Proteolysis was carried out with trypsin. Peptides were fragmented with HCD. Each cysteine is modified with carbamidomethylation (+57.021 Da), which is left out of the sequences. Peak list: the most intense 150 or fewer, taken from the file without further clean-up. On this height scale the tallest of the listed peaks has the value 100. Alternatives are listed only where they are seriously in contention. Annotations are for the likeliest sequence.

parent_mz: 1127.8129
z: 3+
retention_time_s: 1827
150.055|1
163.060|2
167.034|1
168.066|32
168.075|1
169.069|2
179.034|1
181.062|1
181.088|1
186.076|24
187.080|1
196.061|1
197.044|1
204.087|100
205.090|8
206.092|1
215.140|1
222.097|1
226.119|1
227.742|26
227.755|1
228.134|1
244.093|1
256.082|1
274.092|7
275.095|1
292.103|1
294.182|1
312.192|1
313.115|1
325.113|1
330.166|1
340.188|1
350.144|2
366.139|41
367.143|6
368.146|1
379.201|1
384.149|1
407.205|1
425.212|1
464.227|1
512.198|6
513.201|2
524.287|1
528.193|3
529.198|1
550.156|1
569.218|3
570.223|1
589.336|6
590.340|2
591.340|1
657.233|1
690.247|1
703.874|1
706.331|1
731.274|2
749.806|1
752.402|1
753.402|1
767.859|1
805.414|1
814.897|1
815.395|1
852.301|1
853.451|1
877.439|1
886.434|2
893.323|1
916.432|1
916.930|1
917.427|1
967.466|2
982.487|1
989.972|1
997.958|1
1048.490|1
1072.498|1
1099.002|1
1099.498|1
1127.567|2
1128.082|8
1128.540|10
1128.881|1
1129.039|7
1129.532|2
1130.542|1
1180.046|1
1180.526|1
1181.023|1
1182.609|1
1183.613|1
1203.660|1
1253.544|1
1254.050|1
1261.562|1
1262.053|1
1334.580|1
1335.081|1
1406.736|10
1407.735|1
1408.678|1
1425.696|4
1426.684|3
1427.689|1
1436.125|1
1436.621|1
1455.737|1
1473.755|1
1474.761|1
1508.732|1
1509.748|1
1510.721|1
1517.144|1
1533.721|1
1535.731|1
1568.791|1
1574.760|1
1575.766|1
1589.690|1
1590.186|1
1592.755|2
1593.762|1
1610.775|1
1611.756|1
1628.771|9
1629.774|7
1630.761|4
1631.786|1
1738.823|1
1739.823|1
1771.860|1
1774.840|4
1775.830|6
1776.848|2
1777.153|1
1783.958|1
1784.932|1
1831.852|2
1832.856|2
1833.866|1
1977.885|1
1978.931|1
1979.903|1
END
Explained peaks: 589.34 [y5] | 752.40 [y6 +Y] | 853.45 [y7 +T] | 1182.61 [y10 +SLE] | 244.09 [b2 +NE] | 168.07 [HexNAc-2H2O] | 186.08 [HexNAc-H2O] | 204.09 [HexNAc] | 366.14 [HexHexNAc] | 512.20 [HexHexNAcFuc] | 528.19 [Hex2HexNAc] | 916.43 [Y2++] | 1425.70 [Y0] | 1628.77 [Y1] | 1774.84 [Y1+Fuc] | 1831.85 [Y2] | 215.14 [internal LT] | 294.18 [internal PLT-H2O] | 312.19 [internal PLT] | 330.17 [internal ESL] | 169.07 [HexNAc-2H2O M+1] | 187.08 [HexNAc-H2O M+1] | 205.09 [HexNAc M+1] | 206.09 [HexNAc M+2] | 367.14 [HexHexNAc M+1] | 368.15 [HexHexNAc M+2] | 513.20 [HexHexNAcFuc M+1] | 529.20 [Hex2HexNAc M+1] | 590.34 [y5 M+1] | 591.34 [y5 M+2] | 753.40 [y6 M+1] | 916.93 [Y2++ M+1] | 917.43 [Y2++ M+2] | 1183.61 [y10 M+1] | 1629.77 [Y1 M+1] | 1775.83 [Y1+Fuc M+1] | 1776.85 [Y1+Fuc M+2] | 1832.86 [Y2 M+1] | 1833.87 [Y2 M+2]
Putative peptide: NESLETYPLTMK with an N-glycan of about 1956 Da, composition not settled
Probability correct: 0.90